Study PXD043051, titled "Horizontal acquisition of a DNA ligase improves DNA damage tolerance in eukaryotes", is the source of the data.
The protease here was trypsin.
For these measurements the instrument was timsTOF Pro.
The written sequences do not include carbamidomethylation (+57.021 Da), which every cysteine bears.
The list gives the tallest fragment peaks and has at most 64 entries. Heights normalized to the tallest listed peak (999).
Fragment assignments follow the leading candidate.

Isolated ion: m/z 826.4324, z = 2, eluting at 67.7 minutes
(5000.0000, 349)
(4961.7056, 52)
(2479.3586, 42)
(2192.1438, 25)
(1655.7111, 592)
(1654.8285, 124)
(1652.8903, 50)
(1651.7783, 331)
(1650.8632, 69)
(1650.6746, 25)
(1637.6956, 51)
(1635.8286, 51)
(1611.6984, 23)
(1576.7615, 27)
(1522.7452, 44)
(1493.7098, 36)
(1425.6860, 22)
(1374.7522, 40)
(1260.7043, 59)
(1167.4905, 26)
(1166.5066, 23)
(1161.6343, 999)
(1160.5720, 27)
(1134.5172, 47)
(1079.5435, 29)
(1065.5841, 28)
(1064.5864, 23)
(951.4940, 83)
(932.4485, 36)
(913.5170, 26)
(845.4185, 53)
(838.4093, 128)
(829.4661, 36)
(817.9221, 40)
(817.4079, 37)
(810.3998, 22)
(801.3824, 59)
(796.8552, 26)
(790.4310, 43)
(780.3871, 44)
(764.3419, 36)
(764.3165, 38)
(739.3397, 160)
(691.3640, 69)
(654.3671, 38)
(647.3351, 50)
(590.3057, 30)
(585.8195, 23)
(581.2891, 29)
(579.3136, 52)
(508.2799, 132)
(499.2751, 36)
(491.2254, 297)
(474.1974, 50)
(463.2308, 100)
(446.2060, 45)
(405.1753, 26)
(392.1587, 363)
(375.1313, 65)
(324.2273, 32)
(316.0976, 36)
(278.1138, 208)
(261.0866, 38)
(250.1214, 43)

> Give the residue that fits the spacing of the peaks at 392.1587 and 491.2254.
That is a gap of 99.0667, so it matches valine (V) (residue mass 99.0684).

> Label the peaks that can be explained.
y4 508.2799, y5 +A 579.3136, y6 +C 739.3397, y7 +V 838.4093, y8 +L 951.4940, y9 +L 1064.5864, y10 +P 1161.6343, y11 +V 1260.7043, y12 +N 1374.7522, b2 +NY 278.1138, b3 +N 392.1587, b4 +V 491.2254, b8 913.5170, b2-NH3 261.0866, b3-NH3 375.1313, b4-NH3 474.1974, a2 250.1214, a4 463.2308, precursor-H2O++ 817.4079, precursor-NH3++ 817.9221, internal PLL 324.2273, internal PLLVCA 654.3671, y9 isotope 1065.5841

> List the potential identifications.
NYNVPLLVCAPTYK
Match probability: 99%

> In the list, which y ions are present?
y4, y5, y6, y7, y8, y9, y10, y11 and y12.

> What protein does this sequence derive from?
Translation initiation factor eIF2B subunit beta (JYZ213_LOCUS20217, A0A814MQ64, Adineta steineri), residues 293 to 306 (other genes whose proteins hold it: 3).